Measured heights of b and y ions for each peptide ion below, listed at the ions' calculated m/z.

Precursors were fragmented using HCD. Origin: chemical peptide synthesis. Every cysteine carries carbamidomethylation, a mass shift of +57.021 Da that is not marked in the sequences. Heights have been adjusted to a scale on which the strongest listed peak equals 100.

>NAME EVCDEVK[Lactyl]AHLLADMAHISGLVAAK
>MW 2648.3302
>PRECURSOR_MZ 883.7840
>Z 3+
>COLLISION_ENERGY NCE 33
Product m/z  INTENSITY %  label
645.39  100  y7
758.48  52  y8
1396.76  49  y14
147.11  46  y1
895.54  46  y9
289.19  45  y3
218.15  45  y2
1212.64  38  y12
959.53  37  y18(2+)
859.47  35  y17(2+)
823.96  34  y16(2+)
448.27  32  y9(2+)
1283.68  32  y13
229.12  30  b2
1131.10  27  y21(2+)
388.26  25  y4
1009.07  23  y19(2+)
1097.61  21  y11
558.36  21  y6
1509.85  19  y15
966.57  19  y10
1046.50  18  b18(2+)
1073.59  17  y20(2+)
755.43  15  y15(2+)
698.88  14  y14(2+)
549.31  14  y11(2+)
1646.90  13  y16
1131.55  11  b20(2+)
642.34  10  y13(2+)
483.79  7  y10(2+)
606.82  7  y12(2+)
501.34  6  y5
//

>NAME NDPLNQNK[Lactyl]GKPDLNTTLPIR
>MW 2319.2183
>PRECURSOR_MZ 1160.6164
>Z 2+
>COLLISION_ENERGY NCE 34
Product m/z  INTENSITY %  label
1139.64  100  y10
175.12  57  y1
385.26  43  y3
927.56  33  y8
327.13  33  b3
1324.76  28  y12
//

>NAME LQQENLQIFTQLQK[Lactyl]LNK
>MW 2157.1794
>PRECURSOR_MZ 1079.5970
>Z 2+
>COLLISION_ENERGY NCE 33
Product m/z  INTENSITY %  label
1191.67  100  y9
242.15  81  b2
574.36  65  y4
1304.76  62  y10
261.16  53  y2
1044.60  52  y8
370.21  38  b3
374.24  37  y3
1432.82  37  y11
815.50  35  y6
702.41  33  y5
726.38  27  b6
613.29  24  b5
499.25  22  b4
943.56  21  y7
147.11  20  y1
967.52  12  b8
1545.90  8  y12
854.44  7  b7
//

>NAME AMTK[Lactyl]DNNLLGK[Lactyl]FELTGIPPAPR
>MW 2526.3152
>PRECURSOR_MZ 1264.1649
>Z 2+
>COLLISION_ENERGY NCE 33
Product m/z  INTENSITY %  label
537.31  100  y5
1454.80  29  y13
1197.66  15  y11
1567.88  13  y14
272.17  7  y2
808.47  7  y8
175.12  7  y1
707.42  6  y7
921.55  6  y9
1397.78  6  y12
960.45  5  b8
1050.59  5  y10
440.26  4  y4
1680.97  3  y15
650.40  3  y6
847.36  3  b7
1795.01  2  y16
203.08  2  b2
1606.78  1  b13
1130.55  1  b10
619.28  1  b5
343.21  1  y3
733.32  1  b6
304.13  1  b3
//